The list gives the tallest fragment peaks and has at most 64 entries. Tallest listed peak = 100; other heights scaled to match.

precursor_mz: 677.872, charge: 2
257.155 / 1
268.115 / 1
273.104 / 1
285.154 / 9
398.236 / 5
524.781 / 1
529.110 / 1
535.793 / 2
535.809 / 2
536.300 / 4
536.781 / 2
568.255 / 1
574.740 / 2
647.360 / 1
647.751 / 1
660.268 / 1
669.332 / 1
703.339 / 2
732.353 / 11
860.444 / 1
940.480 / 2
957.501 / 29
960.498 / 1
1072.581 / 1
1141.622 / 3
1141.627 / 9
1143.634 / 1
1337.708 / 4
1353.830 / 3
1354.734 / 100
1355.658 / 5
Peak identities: 1354.734 (precursor) | 957.501 (y8) | 732.353 (y6) | 285.154 (b3) | 398.236 (b4) | 1141.622 (y10) | 535.793 (y9++) | 940.480 (y8-NH3) | 860.444 (y7)
What it could be:
1. NVALPKPTETER	0.90
Modifications: none | Theoretical neutral mass: 1353.7252 Da | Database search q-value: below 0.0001 | From protein: ADP/GDP-polyphosphate phosphotransferase (BruAb1_0323, Q57F61) | Residues: 123-134 | Organism: Brucella abortus

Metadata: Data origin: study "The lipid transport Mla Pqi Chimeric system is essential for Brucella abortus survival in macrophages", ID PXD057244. Sample origin: Brucella abortus. Recorded for this sample: material: cell lysate; extract: Strep-tag affinity pull-down of MpcA (MagStrep XT beads). Digestion: trypsin. The mass spectrometer was timsTOF Pro.